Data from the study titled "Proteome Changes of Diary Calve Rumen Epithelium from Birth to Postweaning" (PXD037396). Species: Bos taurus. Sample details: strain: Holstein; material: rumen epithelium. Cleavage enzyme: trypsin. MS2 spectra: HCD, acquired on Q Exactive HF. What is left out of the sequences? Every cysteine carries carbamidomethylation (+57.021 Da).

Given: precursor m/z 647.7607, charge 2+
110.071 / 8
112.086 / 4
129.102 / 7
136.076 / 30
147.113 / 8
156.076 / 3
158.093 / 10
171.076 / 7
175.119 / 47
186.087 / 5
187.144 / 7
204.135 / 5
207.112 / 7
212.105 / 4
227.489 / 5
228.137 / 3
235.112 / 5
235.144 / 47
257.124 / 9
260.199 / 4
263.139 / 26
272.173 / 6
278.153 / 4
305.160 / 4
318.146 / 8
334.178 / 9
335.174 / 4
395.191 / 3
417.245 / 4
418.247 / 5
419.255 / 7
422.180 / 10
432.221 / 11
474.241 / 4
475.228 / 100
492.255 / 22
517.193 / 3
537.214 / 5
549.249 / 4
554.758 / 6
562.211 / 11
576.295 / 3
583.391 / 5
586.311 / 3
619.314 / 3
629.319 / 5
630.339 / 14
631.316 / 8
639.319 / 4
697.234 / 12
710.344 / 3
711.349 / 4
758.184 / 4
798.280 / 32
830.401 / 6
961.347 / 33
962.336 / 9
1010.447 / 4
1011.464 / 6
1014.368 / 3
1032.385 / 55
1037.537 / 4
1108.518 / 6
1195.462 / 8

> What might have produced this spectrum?
VYAYTCDCSR, probability 0.99

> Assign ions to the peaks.
ion	m/z
y1	175.119
y3	422.180
y4	537.214
y5	697.234
y6	798.280
y7	961.347
y8	1032.385
y9	1195.462
b2	263.139
b3	334.178
y1-NH3	158.093
y8-H2O	1014.368
a2	235.144
R-NH3 immonium	112.086
Y immonium	136.076

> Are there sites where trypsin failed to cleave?
The peptide contains none.

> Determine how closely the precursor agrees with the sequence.
That is an error of -3.8 ppm, since the calculated m/z is 647.7632.

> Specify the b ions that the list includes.
b2 and b3.

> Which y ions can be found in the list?
y1, y3, y4, y5, y6, y7, y8 and y9.